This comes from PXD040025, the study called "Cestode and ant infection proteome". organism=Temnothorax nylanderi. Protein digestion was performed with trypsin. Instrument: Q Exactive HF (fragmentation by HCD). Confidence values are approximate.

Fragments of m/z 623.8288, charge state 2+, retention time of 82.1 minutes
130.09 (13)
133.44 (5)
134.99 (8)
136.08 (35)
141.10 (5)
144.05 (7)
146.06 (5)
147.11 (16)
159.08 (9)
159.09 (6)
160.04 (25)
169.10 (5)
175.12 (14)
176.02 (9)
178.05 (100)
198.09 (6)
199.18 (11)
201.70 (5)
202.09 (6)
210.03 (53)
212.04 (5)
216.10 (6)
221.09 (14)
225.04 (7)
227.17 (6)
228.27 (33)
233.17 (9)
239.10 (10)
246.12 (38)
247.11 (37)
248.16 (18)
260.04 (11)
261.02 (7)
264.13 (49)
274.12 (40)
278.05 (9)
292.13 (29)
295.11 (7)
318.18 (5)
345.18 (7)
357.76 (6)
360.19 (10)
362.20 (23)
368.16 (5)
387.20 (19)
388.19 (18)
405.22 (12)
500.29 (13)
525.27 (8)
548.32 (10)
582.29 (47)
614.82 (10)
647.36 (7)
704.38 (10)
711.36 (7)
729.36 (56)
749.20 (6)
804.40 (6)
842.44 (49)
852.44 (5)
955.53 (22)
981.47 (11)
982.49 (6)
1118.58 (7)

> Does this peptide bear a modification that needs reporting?
No, none.

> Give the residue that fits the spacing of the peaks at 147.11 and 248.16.
Gap 101.05: threonine (T), residue mass 101.05.

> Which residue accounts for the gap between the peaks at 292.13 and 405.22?
Gap of 113.09 observed, consistent with residue mass 113.08 for leucine or isoleucine (L/I).

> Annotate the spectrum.
147.11 = y1, 248.16 = y2, 362.20 = y3, 525.27 = y4, 582.29 = y5, 729.36 = y6, 842.44 = y7, 955.53 = y8, 1118.58 = y9, 292.13 = b2, 405.22 = b3, 130.09 = y1-NH3, 345.18 = y3-NH3, 711.36 = y6-H2O, 274.12 = b2-H2O, 387.20 = b3-H2O, 388.19 = b3-NH3, 500.29 = b4-H2O, 647.36 = b5-H2O, 704.38 = b6-H2O, 264.13 = a2, 614.82 = p-H2O(2+), 198.09 = NT-H2O internal, 199.18 = IL-CO internal, 216.10 = NT internal, 227.17 = IL internal, 318.18 = LFG internal, 368.16 = FGY internal, 136.08 = imm Y

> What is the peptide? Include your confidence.
QYILFGYNTK
Chance of being right: 99%

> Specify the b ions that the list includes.
b2 and b3.